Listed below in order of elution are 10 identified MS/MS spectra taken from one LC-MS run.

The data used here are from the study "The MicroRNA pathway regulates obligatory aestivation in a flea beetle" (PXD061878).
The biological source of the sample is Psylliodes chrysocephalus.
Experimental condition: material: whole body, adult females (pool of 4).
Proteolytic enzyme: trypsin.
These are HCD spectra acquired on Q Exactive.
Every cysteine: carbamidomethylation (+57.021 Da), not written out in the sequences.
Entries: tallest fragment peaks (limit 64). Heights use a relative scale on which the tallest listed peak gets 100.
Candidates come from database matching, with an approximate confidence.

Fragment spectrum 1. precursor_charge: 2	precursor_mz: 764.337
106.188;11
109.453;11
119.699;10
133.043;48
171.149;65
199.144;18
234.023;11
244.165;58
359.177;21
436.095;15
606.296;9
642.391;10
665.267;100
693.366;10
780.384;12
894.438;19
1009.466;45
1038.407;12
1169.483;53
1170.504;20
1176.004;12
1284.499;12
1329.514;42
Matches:
* VVCCDGGSGPTGHPK | fairly confident, 90%
Theoretical neutral mass: 1526.6606 Da; Bonds covered: 6 of 14; Stretches of unproven order: G6-S8, G9-H13, P14-K15
Fragment ions:
106.188;11 (?)
109.453;11 (?)
119.699;10 (?)
133.043;48 (immonium C(cam))
171.149;65 (a2)
199.144;18 (b2)
234.023;11 (?)
244.165;58 (y2)
359.177;21 (b3)
436.095;15 (internal CCD)
606.296;9 (?)
642.391;10 (?)
665.267;100 (y13^2)
693.366;10 (y7)
780.384;12 (?)
894.438;19 (y10)
1009.466;45 (y11)
1038.407;12 (?)
1169.483;53 (y12)
1170.504;20 (?)
1176.004;12 (?)
1284.499;12 (b13)
1329.514;42 (y13)

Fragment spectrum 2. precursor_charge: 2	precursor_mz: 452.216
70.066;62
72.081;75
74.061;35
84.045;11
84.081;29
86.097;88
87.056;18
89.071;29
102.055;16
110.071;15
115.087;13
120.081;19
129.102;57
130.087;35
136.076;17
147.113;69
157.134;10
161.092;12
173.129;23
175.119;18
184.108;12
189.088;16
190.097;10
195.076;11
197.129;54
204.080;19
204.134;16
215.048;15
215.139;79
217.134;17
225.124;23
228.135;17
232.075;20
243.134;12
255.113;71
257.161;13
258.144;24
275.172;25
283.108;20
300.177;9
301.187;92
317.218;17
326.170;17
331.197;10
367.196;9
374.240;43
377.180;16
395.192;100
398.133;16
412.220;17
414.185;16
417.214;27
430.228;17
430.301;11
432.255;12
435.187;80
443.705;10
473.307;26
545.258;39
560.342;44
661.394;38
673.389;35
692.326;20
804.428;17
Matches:
* NPFDEPGK | confident, 99%
Theoretical neutral mass: 902.4134 Da; Bonds covered: 7 of 7; Stretches of unproven order: none
Fragment ions:
70.066;62 (immonium P)
72.081;75 (?)
74.061;35 (?)
84.045;11 (immonium E-H2O)
84.081;29 (immonium K-NH3)
86.097;88 (?)
87.056;18 (a1)
89.071;29 (?)
102.055;16 (immonium E)
110.071;15 (?)
115.087;13 (?)
120.081;19 (immonium F)
129.102;57 (y1-H2O)
130.087;35 (y1-NH3)
136.076;17 (?)
147.113;69 (y1)
157.134;10 (?)
161.092;12 (?)
173.129;23 (?)
175.119;18 (?)
184.108;12 (a2)
189.088;16 (?)
190.097;10 (?)
195.076;11 (b2-NH3)
197.129;54 (?)
204.080;19 (?)
204.134;16 (y2)
215.048;15 (?)
215.139;79 (?)
217.134;17 (?)
225.124;23 (?)
228.135;17 (?)
232.075;20 (?)
243.134;12 (?)
255.113;71 (?)
257.161;13 (?)
258.144;24 (?)
275.172;25 (?)
283.108;20 (?)
300.177;9 (?)
301.187;92 (y3)
317.218;17 (?)
326.170;17 (?)
331.197;10 (?)
367.196;9 (?)
374.240;43 (?)
377.180;16 (?)
395.192;100 (y7^2)
398.133;16 (?)
412.220;17 (y4-H2O)
414.185;16 (?)
417.214;27 (?)
430.228;17 (y4)
430.301;11 (?)
432.255;12 (?)
435.187;80 (?)
443.705;10 (precursor-NH3^2)
473.307;26 (?)
545.258;39 (y5)
560.342;44 (?)
661.394;38 (?)
673.389;35 (?)
692.326;20 (y6)
804.428;17 (?)

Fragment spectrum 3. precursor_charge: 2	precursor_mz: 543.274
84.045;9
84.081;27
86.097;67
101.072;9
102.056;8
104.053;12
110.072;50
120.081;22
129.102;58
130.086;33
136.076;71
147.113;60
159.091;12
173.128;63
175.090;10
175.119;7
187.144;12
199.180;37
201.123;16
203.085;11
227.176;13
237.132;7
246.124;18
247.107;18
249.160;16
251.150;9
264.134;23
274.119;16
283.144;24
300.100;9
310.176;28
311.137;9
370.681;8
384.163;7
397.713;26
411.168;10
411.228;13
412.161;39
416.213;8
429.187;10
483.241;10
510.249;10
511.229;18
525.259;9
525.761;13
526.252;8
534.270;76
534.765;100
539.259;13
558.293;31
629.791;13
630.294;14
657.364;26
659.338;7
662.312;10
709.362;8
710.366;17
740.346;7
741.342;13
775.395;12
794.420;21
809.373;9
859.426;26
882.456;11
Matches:
* QYHVFTYK | confident, 99%
Theoretical neutral mass: 1084.5342 Da; Bonds covered: 6 of 7; Stretches of unproven order: Q1-Y2
Fragment ions:
84.045;9 (immonium Q-NH3)
84.081;27 (immonium K-NH3)
86.097;67 (?)
101.072;9 (a1)
102.056;8 (?)
104.053;12 (?)
110.072;50 (immonium H)
120.081;22 (immonium F)
129.102;58 (y1-H2O)
130.086;33 (y1-NH3)
136.076;71 (immonium Y)
147.113;60 (y1)
159.091;12 (?)
173.128;63 (?)
175.090;10 (?)
175.119;7 (?)
187.144;12 (?)
199.180;37 (?)
201.123;16 (?)
203.085;11 (?)
227.176;13 (?)
237.132;7 (?)
246.124;18 (?)
247.107;18 (?)
249.160;16 (?)
251.150;9 (?)
264.134;23 (a2)
274.119;16 (b2-H2O)
283.144;24 (?)
300.100;9 (?)
310.176;28 (y2)
311.137;9 (?)
370.681;8 (?)
384.163;7 (?)
397.713;26 (y6^2)
411.168;10 (?)
411.228;13 (y3)
412.161;39 (b3-NH3)
416.213;8 (?)
429.187;10 (b3)
483.241;10 (?)
510.249;10 (b4-H2O)
511.229;18 (b4-NH3)
525.259;9 (?)
525.761;13 (?)
526.252;8 (?)
534.270;76 (precursor-H2O^2)
534.765;100 (precursor-NH3^2)
539.259;13 (?)
558.293;31 (y4)
629.791;13 (?)
630.294;14 (?)
657.364;26 (y5)
659.338;7 (?)
662.312;10 (?)
709.362;8 (?)
710.366;17 (?)
740.346;7 (?)
741.342;13 (?)
775.395;12 (?)
794.420;21 (y6)
809.373;9 (?)
859.426;26 (?)
882.456;11 (?)

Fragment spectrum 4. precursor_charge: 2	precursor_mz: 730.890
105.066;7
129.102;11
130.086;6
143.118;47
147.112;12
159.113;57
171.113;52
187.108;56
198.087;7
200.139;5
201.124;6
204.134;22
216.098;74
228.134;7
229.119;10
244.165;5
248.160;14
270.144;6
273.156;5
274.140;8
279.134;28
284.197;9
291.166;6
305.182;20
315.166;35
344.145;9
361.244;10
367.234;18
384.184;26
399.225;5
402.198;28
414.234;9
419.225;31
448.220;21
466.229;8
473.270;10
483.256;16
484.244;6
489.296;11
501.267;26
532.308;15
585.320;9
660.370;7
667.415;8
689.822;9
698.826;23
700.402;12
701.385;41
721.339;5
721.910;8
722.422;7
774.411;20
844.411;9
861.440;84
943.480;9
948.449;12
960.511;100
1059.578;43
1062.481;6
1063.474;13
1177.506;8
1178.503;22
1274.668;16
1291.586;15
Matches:
* SVSQVVSNQLNTGK | confident, 99%
Theoretical neutral mass: 1459.7631 Da; Bonds covered: 12 of 13; Stretches of unproven order: S1-V2
Fragment ions:
105.066;7 (?)
129.102;11 (y1-H2O)
130.086;6 (y1-NH3)
143.118;47 (?)
147.112;12 (y1)
159.113;57 (a2)
171.113;52 (?)
187.108;56 (b2)
198.087;7 (internal SQ-H2O)
200.139;5 (internal QV-CO)
201.124;6 (?)
204.134;22 (y2)
216.098;74 (internal SQ)
228.134;7 (internal QV)
229.119;10 (?)
244.165;5 (?)
248.160;14 (?)
270.144;6 (?)
273.156;5 (?)
274.140;8 (b3)
279.134;28 (?)
284.197;9 (?)
291.166;6 (?)
305.182;20 (y3)
315.166;35 (internal VSQ)
344.145;9 (?)
361.244;10 (?)
367.234;18 (?)
384.184;26 (b4-H2O)
399.225;5 (?)
402.198;28 (b4)
414.234;9 (internal VSQV)
419.225;31 (y4)
448.220;21 (?)
466.229;8 (?)
473.270;10 (a5)
483.256;16 (b5-H2O)
484.244;6 (b5-NH3)
489.296;11 (?)
501.267;26 (b5)
532.308;15 (y5)
585.320;9 (y11-H2O^2)
660.370;7 (y6)
667.415;8 (?)
689.822;9 (?)
698.826;23 (?)
700.402;12 (?)
701.385;41 (?)
721.339;5 (?)
721.910;8 (?)
722.422;7 (?)
774.411;20 (y7)
844.411;9 (y8-NH3)
861.440;84 (y8)
943.480;9 (y9-NH3)
948.449;12 (?)
960.511;100 (y9)
1059.578;43 (y10)
1062.481;6 (?)
1063.474;13 (?)
1177.506;8 (?)
1178.503;22 (?)
1274.668;16 (y12)
1291.586;15 (?)
Looks chimeric with: AVLDDSCPNQLTK/2 at m/z 730.86, with b2 171.113, y2 248.160, b3 284.197, y3 361.244, b4 399.225, y6 700.402, y9 1062.481

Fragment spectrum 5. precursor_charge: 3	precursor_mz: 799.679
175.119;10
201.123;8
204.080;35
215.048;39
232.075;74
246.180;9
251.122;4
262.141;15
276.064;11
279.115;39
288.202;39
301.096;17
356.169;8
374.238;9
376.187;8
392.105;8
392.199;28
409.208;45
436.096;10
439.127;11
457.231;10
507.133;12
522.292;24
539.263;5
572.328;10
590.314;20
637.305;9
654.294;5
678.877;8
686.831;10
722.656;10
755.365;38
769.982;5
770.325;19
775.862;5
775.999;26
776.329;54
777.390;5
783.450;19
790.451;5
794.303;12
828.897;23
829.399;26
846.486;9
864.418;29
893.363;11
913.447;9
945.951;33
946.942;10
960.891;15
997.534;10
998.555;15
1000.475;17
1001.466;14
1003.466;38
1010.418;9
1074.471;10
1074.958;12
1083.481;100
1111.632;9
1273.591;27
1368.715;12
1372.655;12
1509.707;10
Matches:
* ACCDYAFHVCLSHWSEQVK | confident, 99%
Theoretical neutral mass: 2396.0136 Da; Bonds covered: 14 of 18; Stretches of unproven order: C10-L11, H13-W14, S15-E16, V18-K19
Fragment ions:
175.119;10 (?)
201.123;8 (internal LS)
204.080;35 (a2)
215.048;39 (?)
232.075;74 (b2)
246.180;9 (y2)
251.122;4 (?)
262.141;15 (?)
276.064;11 (internal CD)
279.115;39 (?)
288.202;39 (?)
301.096;17 (?)
356.169;8 (internal AFH)
374.238;9 (y3)
376.187;8 (?)
392.105;8 (b3)
392.199;28 (?)
409.208;45 (?)
436.096;10 (internal CCD)
439.127;11 (internal CDY)
457.231;10 (y7^2)
507.133;12 (b4)
522.292;24 (?)
539.263;5 (?)
572.328;10 (?)
590.314;20 (y5)
637.305;9 (y10^2)
654.294;5 (?)
678.877;8 (?)
686.831;10 (y11^2)
722.656;10 (y17^3)
755.365;38 (y12^2)
769.982;5 (?)
770.325;19 (?)
775.862;5 (?)
775.999;26 (y18^3)
776.329;54 (y18^3 isotope)
777.390;5 (?)
783.450;19 (?)
790.451;5 (?)
794.303;12 (?)
828.897;23 (y13^2)
829.399;26 (y13^2 isotope)
846.486;9 (?)
864.418;29 (y14^2)
893.363;11 (?)
913.447;9 (y7)
945.951;33 (y15^2)
946.942;10 (?)
960.891;15 (?)
997.534;10 (?)
998.555;15 (?)
1000.475;17 (y8)
1001.466;14 (?)
1003.466;38 (y16^2)
1010.418;9 (?)
1074.471;10 (y17-H2O^2)
1074.958;12 (y17-NH3^2)
1083.481;100 (y17^2)
1111.632;9 (?)
1273.591;27 (y10)
1368.715;12 (?)
1372.655;12 (y11)
1509.707;10 (y12)

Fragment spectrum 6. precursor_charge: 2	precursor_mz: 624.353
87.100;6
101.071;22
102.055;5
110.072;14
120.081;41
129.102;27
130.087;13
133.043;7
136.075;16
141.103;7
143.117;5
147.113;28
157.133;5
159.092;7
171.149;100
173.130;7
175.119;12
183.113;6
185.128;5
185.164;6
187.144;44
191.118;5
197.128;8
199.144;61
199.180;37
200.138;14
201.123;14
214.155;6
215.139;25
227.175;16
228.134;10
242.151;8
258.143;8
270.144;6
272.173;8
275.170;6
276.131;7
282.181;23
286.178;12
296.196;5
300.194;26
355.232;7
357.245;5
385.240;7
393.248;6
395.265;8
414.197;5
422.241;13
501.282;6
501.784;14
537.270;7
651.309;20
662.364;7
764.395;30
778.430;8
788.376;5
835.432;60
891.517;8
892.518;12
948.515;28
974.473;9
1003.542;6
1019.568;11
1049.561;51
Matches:
* VVTLALNDFQK | confident, 99%
Theoretical neutral mass: 1246.6921 Da; Bonds covered: 9 of 10; Stretches of unproven order: none
Fragment ions:
87.100;6 (?)
101.071;22 (immonium Q)
102.055;5 (?)
110.072;14 (?)
120.081;41 (immonium F)
129.102;27 (y1-H2O)
130.087;13 (y1-NH3)
133.043;7 (?)
136.075;16 (?)
141.103;7 (?)
143.117;5 (?)
147.113;28 (y1)
157.133;5 (internal LA-CO)
159.092;7 (?)
171.149;100 (a2)
173.130;7 (internal VT-CO)
175.119;12 (?)
183.113;6 (internal VT-H2O)
185.128;5 (internal LA)
185.164;6 (?)
187.144;44 (internal TL-CO)
191.118;5 (?)
197.128;8 (internal TL-H2O)
199.144;61 (b2)
199.180;37 (?)
200.138;14 (internal LN-CO)
201.123;14 (internal VT)
214.155;6 (?)
215.139;25 (internal TL)
227.175;16 (?)
228.134;10 (internal LN)
242.151;8 (?)
258.143;8 (y2-NH3)
270.144;6 (?)
272.173;8 (?)
275.170;6 (y2)
276.131;7 (?)
282.181;23 (b3-H2O)
286.178;12 (internal TLA)
296.196;5 (?)
300.194;26 (b3)
355.232;7 (?)
357.245;5 (?)
385.240;7 (?)
393.248;6 (?)
395.265;8 (b4-H2O)
414.197;5 (internal ALND)
422.241;13 (y3)
501.282;6 (?)
501.784;14 (?)
537.270;7 (y4)
651.309;20 (y5)
662.364;7 (?)
764.395;30 (y6)
778.430;8 (?)
788.376;5 (?)
835.432;60 (y7)
891.517;8 (?)
892.518;12 (?)
948.515;28 (y8)
974.473;9 (?)
1003.542;6 (?)
1019.568;11 (?)
1049.561;51 (y9)

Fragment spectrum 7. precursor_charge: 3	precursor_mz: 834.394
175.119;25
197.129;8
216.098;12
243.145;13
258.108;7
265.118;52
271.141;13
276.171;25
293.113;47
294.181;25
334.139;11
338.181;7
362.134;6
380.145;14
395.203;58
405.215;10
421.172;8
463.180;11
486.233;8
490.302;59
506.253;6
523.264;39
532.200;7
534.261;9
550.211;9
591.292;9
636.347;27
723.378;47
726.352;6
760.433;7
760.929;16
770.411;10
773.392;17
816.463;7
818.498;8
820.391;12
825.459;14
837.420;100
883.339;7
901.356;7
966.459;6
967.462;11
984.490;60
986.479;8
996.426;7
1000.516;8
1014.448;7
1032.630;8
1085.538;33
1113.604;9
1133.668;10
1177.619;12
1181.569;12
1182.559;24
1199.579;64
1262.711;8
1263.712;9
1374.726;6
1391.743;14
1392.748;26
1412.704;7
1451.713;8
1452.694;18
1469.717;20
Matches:
* YESTSYTSIGGGVNTFNSLQGYR | confident, 99%
Theoretical neutral mass: 2500.1506 Da; Bonds covered: 13 of 22; Stretches of unproven order: Y1-E2, T4-I9, G10-V13
Fragment ions:
175.119;25 (y1)
197.129;8 (?)
216.098;12 (internal NT)
243.145;13 (?)
258.108;7 (?)
265.118;52 (a2)
271.141;13 (internal GVN)
276.171;25 (?)
293.113;47 (b2)
294.181;25 (?)
334.139;11 (?)
338.181;7 (y2)
362.134;6 (b3-H2O)
380.145;14 (b3)
395.203;58 (y3)
405.215;10 (?)
421.172;8 (?)
463.180;11 (b4-H2O)
486.233;8 (?)
490.302;59 (?)
506.253;6 (?)
523.264;39 (y4)
532.200;7 (?)
534.261;9 (?)
550.211;9 (b5-H2O)
591.292;9 (y10-H2O^2)
636.347;27 (y5)
723.378;47 (y6)
726.352;6 (y14-H2O^2)
760.433;7 (?)
760.929;16 (?)
770.411;10 (?)
773.392;17 (?)
816.463;7 (?)
818.498;8 (?)
820.391;12 (y7-NH3)
825.459;14 (?)
837.420;100 (y7)
883.339;7 (?)
901.356;7 (b8-H2O)
966.459;6 (?)
967.462;11 (?)
984.490;60 (y8)
986.479;8 (?)
996.426;7 (?)
1000.516;8 (?)
1014.448;7 (b9-H2O)
1032.630;8 (?)
1085.538;33 (y9)
1113.604;9 (?)
1133.668;10 (?)
1177.619;12 (?)
1181.569;12 (y10-H2O)
1182.559;24 (y10-NH3)
1199.579;64 (y10)
1262.711;8 (?)
1263.712;9 (?)
1374.726;6 (?)
1391.743;14 (?)
1392.748;26 (?)
1412.704;7 (?)
1451.713;8 (y14-H2O)
1452.694;18 (y14-NH3)
1469.717;20 (y14)

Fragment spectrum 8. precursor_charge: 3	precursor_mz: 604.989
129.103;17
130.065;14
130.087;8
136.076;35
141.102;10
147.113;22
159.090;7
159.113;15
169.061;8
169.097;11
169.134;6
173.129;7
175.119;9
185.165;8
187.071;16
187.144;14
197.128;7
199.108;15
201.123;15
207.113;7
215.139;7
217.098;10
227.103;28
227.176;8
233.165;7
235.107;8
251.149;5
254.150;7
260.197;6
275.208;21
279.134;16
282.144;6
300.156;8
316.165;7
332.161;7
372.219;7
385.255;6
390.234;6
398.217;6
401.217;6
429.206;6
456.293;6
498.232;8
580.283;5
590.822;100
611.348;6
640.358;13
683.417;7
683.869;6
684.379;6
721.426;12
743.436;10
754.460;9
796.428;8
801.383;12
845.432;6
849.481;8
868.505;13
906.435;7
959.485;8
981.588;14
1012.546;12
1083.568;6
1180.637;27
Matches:
* EGLFSVPAYQAFIDKK | confident, 99%
Theoretical neutral mass: 1811.9458 Da; Bonds covered: 12 of 15; Stretches of unproven order: E1-G2, A11-I13
Fragment ions:
129.103;17 (y1-H2O)
130.065;14 (?)
130.087;8 (y1-NH3)
136.076;35 (immonium Y)
141.102;10 (internal PA-CO)
147.113;22 (y1)
159.090;7 (?)
159.113;15 (?)
169.061;8 (b2-H2O)
169.097;11 (internal PA)
169.134;6 (internal VP-CO)
173.129;7 (?)
175.119;9 (?)
185.165;8 (?)
187.071;16 (b2)
187.144;14 (?)
197.128;7 (internal VP)
199.108;15 (?)
201.123;15 (?)
207.113;7 (internal FS-CO)
215.139;7 (?)
217.098;10 (internal FS-H2O)
227.103;28 (?)
227.176;8 (?)
233.165;7 (?)
235.107;8 (internal FS)
251.149;5 (?)
254.150;7 (?)
260.197;6 (?)
275.208;21 (y2)
279.134;16 (?)
282.144;6 (b3-H2O)
300.156;8 (b3)
316.165;7 (?)
332.161;7 (internal PAY)
372.219;7 (y3-H2O)
385.255;6 (?)
390.234;6 (y3)
398.217;6 (?)
401.217;6 (?)
429.206;6 (?)
456.293;6 (?)
498.232;8 (?)
580.283;5 (?)
590.822;100 (y10^2)
611.348;6 (?)
640.358;13 (y11^2)
683.417;7 (?)
683.869;6 (y12^2)
684.379;6 (?)
721.426;12 (y6)
743.436;10 (?)
754.460;9 (?)
796.428;8 (?)
801.383;12 (?)
845.432;6 (?)
849.481;8 (y7)
868.505;13 (?)
906.435;7 (?)
959.485;8 (?)
981.588;14 (?)
1012.546;12 (y8)
1083.568;6 (y9)
1180.637;27 (y10)

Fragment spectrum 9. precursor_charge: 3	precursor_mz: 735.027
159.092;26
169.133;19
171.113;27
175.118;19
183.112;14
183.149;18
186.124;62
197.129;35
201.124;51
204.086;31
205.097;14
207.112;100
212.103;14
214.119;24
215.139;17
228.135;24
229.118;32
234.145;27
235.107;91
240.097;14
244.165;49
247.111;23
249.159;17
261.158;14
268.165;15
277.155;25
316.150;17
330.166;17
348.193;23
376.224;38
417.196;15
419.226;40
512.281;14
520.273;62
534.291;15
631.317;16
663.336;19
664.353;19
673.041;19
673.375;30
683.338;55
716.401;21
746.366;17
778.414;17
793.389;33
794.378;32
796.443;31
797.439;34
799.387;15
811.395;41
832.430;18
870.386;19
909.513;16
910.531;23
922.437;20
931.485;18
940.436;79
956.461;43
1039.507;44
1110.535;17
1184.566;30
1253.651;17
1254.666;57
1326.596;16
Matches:
* AYLSDITLDTAVEQYTGQSK | fairly confident, 90%
Theoretical neutral mass: 2202.0692 Da; Bonds covered: 11 of 19; Stretches of unproven order: A1-Y2, S4-I6, T7-T10, G17-Q18, S19-K20
Fragment ions:
159.092;26 (?)
169.133;19 (?)
171.113;27 (?)
175.118;19 (?)
183.112;14 (?)
183.149;18 (?)
186.124;62 (?)
197.129;35 (?)
201.124;51 (?)
204.086;31 (?)
205.097;14 (?)
207.112;100 (a2)
212.103;14 (?)
214.119;24 (?)
215.139;17 (?)
228.135;24 (?)
229.118;32 (?)
234.145;27 (y2)
235.107;91 (b2)
240.097;14 (?)
244.165;49 (?)
247.111;23 (?)
249.159;17 (?)
261.158;14 (?)
268.165;15 (?)
277.155;25 (?)
316.150;17 (internal LSD)
330.166;17 (internal DIT)
348.193;23 (b3)
376.224;38 (?)
417.196;15 (internal SDIT)
419.226;40 (y4)
512.281;14 (?)
520.273;62 (y5)
534.291;15 (?)
631.317;16 (?)
663.336;19 (b6)
664.353;19 (?)
673.041;19 (?)
673.375;30 (?)
683.338;55 (y6)
716.401;21 (?)
746.366;17 (b7-H2O)
778.414;17 (?)
793.389;33 (y7-H2O)
794.378;32 (y7-NH3)
796.443;31 (?)
797.439;34 (?)
799.387;15 (?)
811.395;41 (y7)
832.430;18 (?)
870.386;19 (?)
909.513;16 (?)
910.531;23 (?)
922.437;20 (y8-H2O)
931.485;18 (?)
940.436;79 (y8)
956.461;43 (?)
1039.507;44 (y9)
1110.535;17 (y10)
1184.566;30 (?)
1253.651;17 (?)
1254.666;57 (?)
1326.596;16 (?)

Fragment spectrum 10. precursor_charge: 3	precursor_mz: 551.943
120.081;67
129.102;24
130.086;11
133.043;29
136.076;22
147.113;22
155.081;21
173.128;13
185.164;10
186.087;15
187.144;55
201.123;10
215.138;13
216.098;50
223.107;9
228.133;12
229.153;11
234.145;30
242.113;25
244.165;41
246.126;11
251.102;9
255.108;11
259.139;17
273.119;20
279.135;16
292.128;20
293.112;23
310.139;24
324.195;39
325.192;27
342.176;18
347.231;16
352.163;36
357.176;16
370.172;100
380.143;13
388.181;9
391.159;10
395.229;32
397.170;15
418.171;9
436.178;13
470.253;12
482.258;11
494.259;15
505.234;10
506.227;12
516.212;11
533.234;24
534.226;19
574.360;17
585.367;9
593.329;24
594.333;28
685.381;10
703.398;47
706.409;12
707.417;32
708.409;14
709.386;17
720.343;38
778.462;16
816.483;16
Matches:
* ANSYLECIENLISK | confident, 99%
Theoretical neutral mass: 1652.8080 Da; Bonds covered: 9 of 13; Stretches of unproven order: A1-N2, L5-C7, N10-L11
Fragment ions:
120.081;67 (?)
129.102;24 (y1-H2O)
130.086;11 (y1-NH3)
133.043;29 (immonium C(cam))
136.076;22 (immonium Y)
147.113;22 (y1)
155.081;21 (?)
173.128;13 (?)
185.164;10 (?)
186.087;15 (b2)
187.144;55 (?)
201.123;10 (?)
215.138;13 (?)
216.098;50 (?)
223.107;9 (?)
228.133;12 (?)
229.153;11 (?)
234.145;30 (y2)
242.113;25 (?)
244.165;41 (?)
246.126;11 (?)
251.102;9 (?)
255.108;11 (b3-H2O)
259.139;17 (?)
273.119;20 (b3)
279.135;16 (?)
292.128;20 (?)
293.112;23 (?)
310.139;24 (?)
324.195;39 (?)
325.192;27 (?)
342.176;18 (?)
347.231;16 (y3)
352.163;36 (?)
357.176;16 (?)
370.172;100 (?)
380.143;13 (?)
388.181;9 (?)
391.159;10 (?)
395.229;32 (?)
397.170;15 (?)
418.171;9 (b4-H2O)
436.178;13 (b4)
470.253;12 (?)
482.258;11 (?)
494.259;15 (?)
505.234;10 (?)
506.227;12 (?)
516.212;11 (?)
533.234;24 (?)
534.226;19 (?)
574.360;17 (y5)
585.367;9 (?)
593.329;24 (?)
594.333;28 (?)
685.381;10 (?)
703.398;47 (y6)
706.409;12 (?)
707.417;32 (?)
708.409;14 (?)
709.386;17 (?)
720.343;38 (?)
778.462;16 (?)
816.483;16 (y7)